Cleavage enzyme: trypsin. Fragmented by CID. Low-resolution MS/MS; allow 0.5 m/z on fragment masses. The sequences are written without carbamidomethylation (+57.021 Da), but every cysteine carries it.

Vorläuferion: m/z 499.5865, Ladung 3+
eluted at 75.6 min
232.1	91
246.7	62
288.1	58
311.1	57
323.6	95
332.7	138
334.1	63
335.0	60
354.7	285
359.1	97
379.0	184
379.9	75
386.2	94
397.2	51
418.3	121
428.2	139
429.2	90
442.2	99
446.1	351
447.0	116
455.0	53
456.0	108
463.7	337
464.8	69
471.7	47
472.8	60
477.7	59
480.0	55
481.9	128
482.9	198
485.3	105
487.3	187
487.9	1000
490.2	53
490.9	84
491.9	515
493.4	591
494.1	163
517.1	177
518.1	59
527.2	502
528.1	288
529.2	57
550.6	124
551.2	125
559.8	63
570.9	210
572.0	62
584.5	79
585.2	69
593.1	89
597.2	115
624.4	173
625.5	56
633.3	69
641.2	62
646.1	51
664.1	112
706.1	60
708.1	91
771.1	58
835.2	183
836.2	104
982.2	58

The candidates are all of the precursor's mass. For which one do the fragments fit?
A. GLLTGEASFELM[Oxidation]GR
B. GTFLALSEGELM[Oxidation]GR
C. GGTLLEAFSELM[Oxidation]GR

C
Count of matched b and y ions: 11 for A, 6 for B and 14 for C.

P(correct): 99%
Annotated peaks: y2 (232.1) | y3 (379.0) | b8-H2O^2+ (386.2) | y7^2+ (428.2) | b5 (442.2) | y8^2+ (463.7) | y4 (491.9) | precursor-H2O^3+ (493.4) | b11-H2O^2+ (550.6) | b11^2+ (559.8) | b6 (570.9) | b6 M+1 (572.0) | y10^2+ (584.5) | b12^2+ (633.3) | y11^2+ (641.2) | y6 (708.1) | b8-H2O (771.1)